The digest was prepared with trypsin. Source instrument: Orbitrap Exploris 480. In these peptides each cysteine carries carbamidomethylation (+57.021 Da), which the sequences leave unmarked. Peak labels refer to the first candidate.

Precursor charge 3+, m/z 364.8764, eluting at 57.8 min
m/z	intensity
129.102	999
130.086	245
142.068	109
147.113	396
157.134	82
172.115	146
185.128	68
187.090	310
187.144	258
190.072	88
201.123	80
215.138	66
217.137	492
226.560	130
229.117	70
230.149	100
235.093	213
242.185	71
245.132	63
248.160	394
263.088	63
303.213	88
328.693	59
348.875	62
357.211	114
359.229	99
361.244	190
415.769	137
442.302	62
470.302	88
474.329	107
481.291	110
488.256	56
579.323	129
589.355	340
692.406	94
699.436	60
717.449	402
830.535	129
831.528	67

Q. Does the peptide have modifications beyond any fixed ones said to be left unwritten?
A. The answer is no.

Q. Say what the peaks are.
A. 129.102 = y1-H2O, 217.137 = int(ML-CO), 717.449 = y6, 147.113 = y1, 248.160 = y2, 589.355 = y5, 187.144 = int(LT-CO), 130.086 = y1-NH3, 235.093 = a2, 361.244 = y3, 415.769 = y7 2+, 830.535 = y7, 357.211 = int(LKD), 481.291 = y8 2+, 474.329 = y4, 230.149 = y2-H2O, 359.229 = y6 2+, 201.123 = int(DI-CO), 242.185 = int(LK), 229.117 = int(DI), 215.138 = int(LT), 245.132 = int(ML), 263.088 = b2, 699.436 = y6-H2O, 488.256 = int(MLKD)

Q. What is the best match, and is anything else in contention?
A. MMLKDILTK
Estimated confidence: very strong, 99%

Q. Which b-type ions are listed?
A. b2.

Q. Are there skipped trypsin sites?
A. Missed cleavages: 1; C-terminal to K4.